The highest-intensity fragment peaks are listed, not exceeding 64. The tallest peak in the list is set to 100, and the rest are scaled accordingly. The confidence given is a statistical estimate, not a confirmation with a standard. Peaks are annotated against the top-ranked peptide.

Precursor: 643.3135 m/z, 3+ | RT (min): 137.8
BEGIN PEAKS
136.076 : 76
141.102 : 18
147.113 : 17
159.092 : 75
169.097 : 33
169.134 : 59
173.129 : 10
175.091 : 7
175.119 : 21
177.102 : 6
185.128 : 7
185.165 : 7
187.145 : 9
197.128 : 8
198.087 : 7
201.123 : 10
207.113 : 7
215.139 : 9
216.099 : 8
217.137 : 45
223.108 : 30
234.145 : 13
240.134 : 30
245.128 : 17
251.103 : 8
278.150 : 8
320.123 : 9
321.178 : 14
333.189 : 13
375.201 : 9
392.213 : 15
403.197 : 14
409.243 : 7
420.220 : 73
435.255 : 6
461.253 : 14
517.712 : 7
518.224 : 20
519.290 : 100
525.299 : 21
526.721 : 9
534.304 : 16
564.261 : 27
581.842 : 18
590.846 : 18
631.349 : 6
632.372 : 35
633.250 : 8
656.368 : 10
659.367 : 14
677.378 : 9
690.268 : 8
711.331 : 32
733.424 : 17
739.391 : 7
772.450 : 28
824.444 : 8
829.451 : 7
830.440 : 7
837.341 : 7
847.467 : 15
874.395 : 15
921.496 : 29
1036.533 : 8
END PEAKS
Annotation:
mz,ion
175.119,y1 +R
333.189,y3 +AS
420.220,y4 +S
519.290,y5 +V
632.372,y6 +L
733.424,y7 +T
847.467,y8 +N
403.197,y4-NH3
829.451,y8-H2O
830.440,y8-NH3
217.137,a2
240.134,int. PAA
320.123,int. DGF
518.224,int. PAAYD
633.250,int. PAAYDD
136.076,imm. Y
Ranked matches:
* LMPAAYDDGFNTLVSASR (confidence 90%)
Modifications: none; Elemental formula: C84H130N22O28S; Bond coverage: 7 of 17; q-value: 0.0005; From protein: Peroxidase skpo-1 (skpo-1, Q20616)

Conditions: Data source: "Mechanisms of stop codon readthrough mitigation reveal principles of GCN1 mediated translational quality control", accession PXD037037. Organisms in this study: Caenorhabditis elegans and Homo sapiens. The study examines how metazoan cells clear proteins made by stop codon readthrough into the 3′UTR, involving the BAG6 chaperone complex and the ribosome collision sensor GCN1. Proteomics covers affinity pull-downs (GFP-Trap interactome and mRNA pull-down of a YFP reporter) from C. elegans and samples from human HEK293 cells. Enzymatic digestion was performed using trypsin. Spectra were recorded on Q Exactive HF using HCD fragmentation.